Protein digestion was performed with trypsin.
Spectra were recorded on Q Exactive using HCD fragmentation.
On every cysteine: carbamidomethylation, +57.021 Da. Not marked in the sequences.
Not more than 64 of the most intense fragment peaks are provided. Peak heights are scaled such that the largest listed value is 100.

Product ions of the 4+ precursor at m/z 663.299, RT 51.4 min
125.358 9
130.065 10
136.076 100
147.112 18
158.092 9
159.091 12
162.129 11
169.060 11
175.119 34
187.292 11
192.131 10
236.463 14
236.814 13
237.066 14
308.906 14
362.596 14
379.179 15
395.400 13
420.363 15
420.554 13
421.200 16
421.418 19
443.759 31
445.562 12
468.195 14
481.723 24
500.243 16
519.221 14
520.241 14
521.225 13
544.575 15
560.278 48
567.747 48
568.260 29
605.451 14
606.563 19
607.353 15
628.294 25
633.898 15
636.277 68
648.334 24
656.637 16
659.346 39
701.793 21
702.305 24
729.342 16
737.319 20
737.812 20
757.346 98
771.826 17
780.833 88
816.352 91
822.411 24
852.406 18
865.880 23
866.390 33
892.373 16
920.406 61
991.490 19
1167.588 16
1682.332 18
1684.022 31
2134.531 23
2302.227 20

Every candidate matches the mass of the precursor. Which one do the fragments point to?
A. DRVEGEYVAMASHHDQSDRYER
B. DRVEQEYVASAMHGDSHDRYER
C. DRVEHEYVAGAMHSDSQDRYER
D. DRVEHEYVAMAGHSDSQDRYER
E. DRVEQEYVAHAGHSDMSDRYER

The peptide is DRVEQEYVASAMHGDSHDRYER (B). Matched b and y ions per candidate: 5 for A, 16 for B, 2 for C, 2 for D and 10 for E.

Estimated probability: 99%
Peak assignments:
m/z 136.076: imm Y
m/z 757.346: b6
m/z 816.352: y14^2
m/z 780.833: y13^2
m/z 636.277: y10^2
m/z 920.406: b7
m/z 567.747: y9^2
m/z 175.119: y1
m/z 628.294: b5
m/z 481.723: y7^2
m/z 865.880: y15^2
m/z 701.793: y11^2
m/z 737.319: y12^2
m/z 771.826: y13-H2O^2
m/z 500.243: b4
m/z 379.179: b6^2
m/z 544.575: y14^3
m/z 520.241: int(QEYV)
m/z 468.195: y11^3
m/z 158.092: y1-NH3